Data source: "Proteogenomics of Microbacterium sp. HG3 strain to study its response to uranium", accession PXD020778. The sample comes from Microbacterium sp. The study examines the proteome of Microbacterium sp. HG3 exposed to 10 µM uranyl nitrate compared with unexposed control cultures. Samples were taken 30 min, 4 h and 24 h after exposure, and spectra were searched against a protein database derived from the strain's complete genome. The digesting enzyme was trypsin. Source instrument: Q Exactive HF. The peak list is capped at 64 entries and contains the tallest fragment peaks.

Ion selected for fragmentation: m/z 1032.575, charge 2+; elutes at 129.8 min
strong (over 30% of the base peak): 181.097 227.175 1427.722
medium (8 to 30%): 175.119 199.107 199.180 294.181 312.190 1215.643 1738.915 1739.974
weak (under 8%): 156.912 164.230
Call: ILVPTLPDDAAELELWLR
ID confidence: highly likely
Not ruled out: none close
Modified residues: none | Chemical formula: C96H154N22O28 | Calculated monoisotopic mass: 2063.1303 Da | Bond coverage: 5 of 17 | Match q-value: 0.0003 | Measured neutral mass: 2063.135 Da | Residues the ladder does not order: P4-L6, P7-D8, D9-L17
Peak identities:
mz,ion
175.12,y1+
181.10,internal PT-H2O
199.11,internal PT
199.18,a2+
227.18,b2+
294.18,internal PTL-H2O
312.19,internal PTL
1215.64,y10+
1427.72,y12+
1738.92,y15+